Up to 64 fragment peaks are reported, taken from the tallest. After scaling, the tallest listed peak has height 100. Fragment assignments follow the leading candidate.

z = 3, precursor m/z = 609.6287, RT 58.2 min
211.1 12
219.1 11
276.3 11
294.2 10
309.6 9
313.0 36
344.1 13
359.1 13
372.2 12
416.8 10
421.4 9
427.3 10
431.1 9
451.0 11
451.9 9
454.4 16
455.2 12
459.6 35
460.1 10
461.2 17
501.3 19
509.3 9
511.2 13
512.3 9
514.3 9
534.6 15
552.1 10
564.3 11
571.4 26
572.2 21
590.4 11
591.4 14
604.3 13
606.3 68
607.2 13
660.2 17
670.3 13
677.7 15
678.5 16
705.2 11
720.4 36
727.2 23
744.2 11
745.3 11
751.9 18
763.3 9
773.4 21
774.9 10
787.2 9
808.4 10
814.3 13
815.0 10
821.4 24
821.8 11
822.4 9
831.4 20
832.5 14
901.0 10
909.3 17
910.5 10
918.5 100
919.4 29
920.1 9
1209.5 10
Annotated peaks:
ion	m/z
y(2) +FK	294.2
y(4) +SQ	509.3
y(5) +P	606.3
y(6) +N	720.4
y(7) +T	821.4
y(8) +P	918.5
y(8)(2+)	459.6
b(2) +FA	219.1
b(7)	705.2
b(9) +GF	909.3
y(5) iso1	607.2
y(8) iso1	919.4
Likeliest peptide: FAADNVSGFPTNPSQFK (99%)
Formula: C83H119N21O26 | Cleavages seen: 8 of 16 | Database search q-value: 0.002 | Observed mass: 1825.864 Da

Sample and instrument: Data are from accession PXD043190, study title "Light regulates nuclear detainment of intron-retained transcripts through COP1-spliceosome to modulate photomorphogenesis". The sample analysed here came from Arabidopsis thaliana. Immunoprecipitation of tagged DCS proteins, on-bead Lys-C/trypsin digestion, StageTip cleanup; Easy-nLC 1200 with a 35 cm C18 column, 75 min gradient; Orbitrap Eclipse DDA with HCD fragmentation and ion-trap MS2. Recorded for this sample: genotype: DCS6 overexpression (YFP tag); treatment: immunoprecipitation bait DCS6 (YFP tag). Protease: trypsin. Fragmented by HCD. The fragment scans are low resolution (about ±0.5 m/z).